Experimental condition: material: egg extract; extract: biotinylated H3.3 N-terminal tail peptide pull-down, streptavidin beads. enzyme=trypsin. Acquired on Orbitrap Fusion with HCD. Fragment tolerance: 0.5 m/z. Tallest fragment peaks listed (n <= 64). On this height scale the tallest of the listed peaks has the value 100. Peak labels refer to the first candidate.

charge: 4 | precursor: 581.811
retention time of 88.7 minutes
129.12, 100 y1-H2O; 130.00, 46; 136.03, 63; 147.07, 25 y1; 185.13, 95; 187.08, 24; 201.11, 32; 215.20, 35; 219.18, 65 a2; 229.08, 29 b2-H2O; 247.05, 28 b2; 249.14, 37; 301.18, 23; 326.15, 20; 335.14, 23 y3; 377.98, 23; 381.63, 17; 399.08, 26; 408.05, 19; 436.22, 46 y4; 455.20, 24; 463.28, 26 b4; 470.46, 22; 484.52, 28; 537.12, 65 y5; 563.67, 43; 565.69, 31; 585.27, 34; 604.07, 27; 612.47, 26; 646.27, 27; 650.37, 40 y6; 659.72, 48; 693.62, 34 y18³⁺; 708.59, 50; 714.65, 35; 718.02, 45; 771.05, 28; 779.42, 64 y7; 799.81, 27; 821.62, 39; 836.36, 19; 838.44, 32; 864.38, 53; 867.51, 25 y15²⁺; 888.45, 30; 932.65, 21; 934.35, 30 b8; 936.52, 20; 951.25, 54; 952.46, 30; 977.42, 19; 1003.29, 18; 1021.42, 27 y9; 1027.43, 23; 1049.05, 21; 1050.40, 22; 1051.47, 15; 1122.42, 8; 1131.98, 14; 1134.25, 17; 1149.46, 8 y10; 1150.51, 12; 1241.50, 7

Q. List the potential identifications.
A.
1. VFSEKDDLLKQIEEITTTSK	near certain, 99%

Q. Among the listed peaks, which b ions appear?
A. b2, b4 and b8.